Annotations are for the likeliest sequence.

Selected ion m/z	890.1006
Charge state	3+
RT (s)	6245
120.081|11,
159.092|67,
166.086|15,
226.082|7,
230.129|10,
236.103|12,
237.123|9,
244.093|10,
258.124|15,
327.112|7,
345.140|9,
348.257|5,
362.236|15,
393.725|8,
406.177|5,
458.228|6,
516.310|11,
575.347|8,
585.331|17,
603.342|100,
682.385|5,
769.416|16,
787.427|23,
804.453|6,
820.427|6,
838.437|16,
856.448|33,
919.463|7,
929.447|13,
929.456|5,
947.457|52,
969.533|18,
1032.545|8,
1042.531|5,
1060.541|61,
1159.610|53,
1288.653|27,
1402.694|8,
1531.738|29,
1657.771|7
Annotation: 166.09 y1, 237.12 y2, 362.24 b1, 516.31 b3, 603.34 b4, 787.43 b6, 947.46 b7, 1060.54 b8, 1159.61 b9, 1288.65 b10, 1402.69 b11, 1531.74 b12, 585.33 b4-H2O, 682.39 b5-H2O, 769.42 b6-H2O, 929.45 b7-H2O, 1042.53 b8-H2O, 1657.77 b14-H2O, 575.35 a4, 919.46 a7, 1032.55 a8, 226.08 internal EN-H2O, 230.13 internal WA-CO, 244.09 internal EN, 258.12 internal WA, 345.14 internal TEN, 458.23 internal LTEN, 120.08 immonium F, 159.09 immonium W
Possible peptides:
#1 [TMTpro]-GPGSPSC[Carbamidomethyl]LVENEGSLTENIWAF (0.99)
Mods: a TMTpro tag on the N-terminus and carbamidomethylation on C7 | Molecular formula: C111[13C]7H179N27[15N]2O39S | Monoisotopic mass: 2667.2811 Da | Mass error: -0.4 ppm | Share of listed intensity explained: 84% | Cleavages seen: 12 of 21 | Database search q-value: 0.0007 | Neutral mass: 2667.280 Da | Cleavage: one end was not made by the enzyme | Order not shown by the fragments: P2-G3, P5-S6, G13-W20

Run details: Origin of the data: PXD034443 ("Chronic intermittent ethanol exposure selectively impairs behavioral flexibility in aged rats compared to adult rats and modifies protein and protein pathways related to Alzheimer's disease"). The origin of the sample is Rattus norvegicus. Sample details: material: hippocampus; time: aged (70 weeks old at start); tmt mix: ethanol gavage and water gavage rats; fraction: 20. Enzyme: trypsin. Mass spectrometer: Q Exactive HF.